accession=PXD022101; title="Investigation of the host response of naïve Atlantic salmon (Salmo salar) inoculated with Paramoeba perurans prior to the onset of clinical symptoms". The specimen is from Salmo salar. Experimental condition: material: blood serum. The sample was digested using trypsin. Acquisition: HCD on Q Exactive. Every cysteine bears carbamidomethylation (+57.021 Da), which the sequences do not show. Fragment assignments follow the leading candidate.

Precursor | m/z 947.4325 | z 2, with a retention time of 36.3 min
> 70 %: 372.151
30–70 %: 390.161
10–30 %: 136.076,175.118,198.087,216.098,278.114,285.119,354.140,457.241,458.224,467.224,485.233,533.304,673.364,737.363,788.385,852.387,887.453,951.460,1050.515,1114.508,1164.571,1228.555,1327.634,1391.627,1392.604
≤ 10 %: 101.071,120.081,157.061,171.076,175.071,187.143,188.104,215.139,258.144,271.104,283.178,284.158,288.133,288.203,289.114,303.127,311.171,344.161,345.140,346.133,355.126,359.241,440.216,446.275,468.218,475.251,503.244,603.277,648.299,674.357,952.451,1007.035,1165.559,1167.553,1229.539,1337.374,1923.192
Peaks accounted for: 175.118 = y1+; 288.203 = y2+; 359.241 = y3+; 446.275 = y4+; 533.304 = y5+; 737.363 = y7+; 852.387 = y8+; 951.460 = y9+; 1114.508 = y10+; 1228.555 = y11+; 1391.627 = y12+; 175.071 = b2+; 289.114 = b3+; 390.161 = b4+; 503.244 = b5+; 673.364 = y7-CH4SO+; 788.385 = y8-CH4SO+; 887.453 = y9-CH4SO+; 467.224 = y9-H2O++; 1050.515 = y10-CH4SO+; 1164.571 = y11-CH4SO+; 1327.634 = y12-CH4SO+; 157.061 = b2-H2O+; 271.104 = b3-H2O+; 372.151 = b4-H2O+; 485.233 = b5-H2O+; 648.299 = b6-H2O+; 475.251 = a5+; 187.143 = int. TI-CO; 188.104 = int. NT-CO; 198.087 = int. NT-H2O; 215.139 = int. TI; 216.098 = int. NT; 278.114 = int. YN; 136.076 = immonium Y
Peptide: SSNTIYNYVDGM[Oxidation]SSALR
ID confidence: near certain
Formula: C79H124N22O30S; Residues whose order the peaks leave open: G11-M12